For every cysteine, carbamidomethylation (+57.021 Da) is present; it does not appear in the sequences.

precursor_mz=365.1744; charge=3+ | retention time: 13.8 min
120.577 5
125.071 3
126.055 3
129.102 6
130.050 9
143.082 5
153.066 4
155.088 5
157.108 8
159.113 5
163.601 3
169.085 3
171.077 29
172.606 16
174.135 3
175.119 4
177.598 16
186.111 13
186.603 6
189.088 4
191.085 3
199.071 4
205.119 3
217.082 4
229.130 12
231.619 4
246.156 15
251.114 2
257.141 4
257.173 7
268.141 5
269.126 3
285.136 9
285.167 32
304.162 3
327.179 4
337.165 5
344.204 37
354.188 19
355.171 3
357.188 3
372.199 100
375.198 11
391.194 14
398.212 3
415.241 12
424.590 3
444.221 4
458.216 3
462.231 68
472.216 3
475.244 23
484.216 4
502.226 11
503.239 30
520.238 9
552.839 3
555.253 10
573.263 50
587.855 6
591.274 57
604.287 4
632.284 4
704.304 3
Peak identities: 246.16: y2 +RA, 375.20: y3 +E, 462.23: y4 +S, 231.62: y4(2+), 591.27: y5 +E, 285.17: b2 +RQ, 372.20: b3 +S, 186.60: b3(2+), 503.24: b4 +M, 632.28: b5 +E, 229.13: y2-NH3, 357.19: y3-H2O, 444.22: y4-H2O, 573.26: y5-H2O, 704.30: y6-H2O, 268.14: b2-NH3, 354.19: b3-H2O, 355.17: b3-NH3, 177.60: b3-H2O(2+), 257.17: a2, 344.20: a3, 475.24: a4, 604.29: a5, 189.09: int. ES-CO, 199.07: int. ES-H2O, 217.08: int. ES, 502.23: int. ESER
Peptide call: RQSMESERA - almost certain
Formula: C41H72N16O17S | Theoretical neutral mass: 1092.4982 Da | Precursor mass error: +2.9 ppm | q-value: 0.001 | Peptide ends: one end was not made by the enzyme

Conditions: The enzyme used for digestion was Asp-N. Note that the data were acquired on Orbitrap Exploris 480 with HCD fragmentation.